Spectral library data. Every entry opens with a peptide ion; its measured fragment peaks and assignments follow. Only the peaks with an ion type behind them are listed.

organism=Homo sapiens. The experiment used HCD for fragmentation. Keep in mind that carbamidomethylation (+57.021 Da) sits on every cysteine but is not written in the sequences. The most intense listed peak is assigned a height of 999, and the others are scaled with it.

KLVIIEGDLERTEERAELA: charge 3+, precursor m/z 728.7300
<pre>
102.06|137 <immonium E>
203.14|68 <y2>
224.18|137 <b2-18>
225.16|167 <b2-17>
242.19|139 <b2>
323.24|191 <b3-18>
341.25|122 <b3>
537.78|123 <y9^2>
559.32|109 <y5>
658.84|687 <y11^2>
688.36|287 <y6>
744.87|406 <y13^2>
809.39|306 <y14^2>
865.93|788 <y15^2>
913.47|133 <y16-18^2>
918.44|112 <y8>
922.47|684 <y16^2>
972.01|999 <y17^2>
1028.55|629 <y18^2>
1471.69|96 <y13-17>
</pre>
Est. probability: 0.90

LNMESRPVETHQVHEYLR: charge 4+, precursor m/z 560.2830
<pre>
110.07|548 <immonium H>
136.08|95 <immonium Y>
175.12|357 <y1>
200.14|135 <a2>
211.11|296 <b2-17>
228.13|357 <b2>
239.11|127 <int TH>
359.19|204 <y5^2>
451.27|294 <y3>
463.75|105 <y7-18^2>
464.24|156 <b8^2>
520.25|89 <b9-17^2>
541.28|199 <y8^2>
580.31|392 <y4>
584.30|374 <y14^3>
591.80|166 <y9^2>
627.32|230 <y15^3>
647.81|89 <b11^2>
671.00|256 <y16^3>
671.33|345 <y16^3 isotope>
703.33|156 <b12-17^2>
709.01|287 <y17^3>
717.37|999 <y5>
754.39|124 <y12^2>
816.44|577 <y6>
927.46|147 <b8>
944.49|413 <y7>
</pre>
Est. probability: 0.99

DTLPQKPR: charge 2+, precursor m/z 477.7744
<pre>
175.12|18 <y1>
189.09|78 <a2>
199.07|73 <b2-18>
217.08|171 <b2>
226.12|56 <int PQ>
272.17|65 <y2>
312.16|106 <b3-18>
313.19|483 <y5^2>
354.22|23 <int PQK>
369.74|97 <y6^2>
400.27|66 <y3>
420.26|21 <y7^2>
468.77|21 <p-18^2>
528.33|85 <y4>
608.35|34 <y5-17>
625.38|999 <y5>
738.46|73 <y6>
</pre>
Est. probability: 0.99

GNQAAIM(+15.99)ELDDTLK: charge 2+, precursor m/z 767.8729
<pre>
129.10|281 <y1-18>
130.09|153 <y1-17>
147.11|341 <y1>
172.07|637 <b2>
283.10|947 <b3-17>
300.13|834 <b3>
354.14|715 <b4-17>
361.24|589 <y3>
371.17|234 <b4>
425.18|340 <b5-17>
476.27|647 <y4>
591.30|597 <y5>
673.33|210 <y12-18^2>
704.38|353 <y6>
833.42|854 <y7>
916.46|999 <y8-64>
980.46|983 <y8>
1029.54|793 <y9-64>
1093.55|824 <y9>
1100.58|755 <y10-64>
1164.59|666 <y10>
1171.62|343 <y11-64>
</pre>
Est. probability: 0.99